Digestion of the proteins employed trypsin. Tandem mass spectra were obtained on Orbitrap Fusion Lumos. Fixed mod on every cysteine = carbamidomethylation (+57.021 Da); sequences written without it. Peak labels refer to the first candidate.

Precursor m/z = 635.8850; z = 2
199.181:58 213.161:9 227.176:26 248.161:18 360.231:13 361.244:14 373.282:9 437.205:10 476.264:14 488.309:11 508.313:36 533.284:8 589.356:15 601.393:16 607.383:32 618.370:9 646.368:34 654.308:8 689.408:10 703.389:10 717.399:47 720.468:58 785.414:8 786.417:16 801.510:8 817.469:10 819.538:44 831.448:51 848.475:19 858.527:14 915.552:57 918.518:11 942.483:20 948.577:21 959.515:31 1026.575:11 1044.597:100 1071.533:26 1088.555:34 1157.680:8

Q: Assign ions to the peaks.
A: 1044.597 y_10; 199.181 a_2; 915.552 y_9; 227.176 b_2; 601.393 y_5; 858.527 y_8; 488.309 y_4; 1026.575 y_10-H2O; 373.282 y_3; 1157.680 y_11; 801.510 y_7

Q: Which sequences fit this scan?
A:
1. LLEGGSLLDIIK (near certain, 99%)

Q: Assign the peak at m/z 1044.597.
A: The peak at m/z 1044.597 is assigned to y_10, which represents the last 10 residues (EGGSLLDIIK), charge 1+.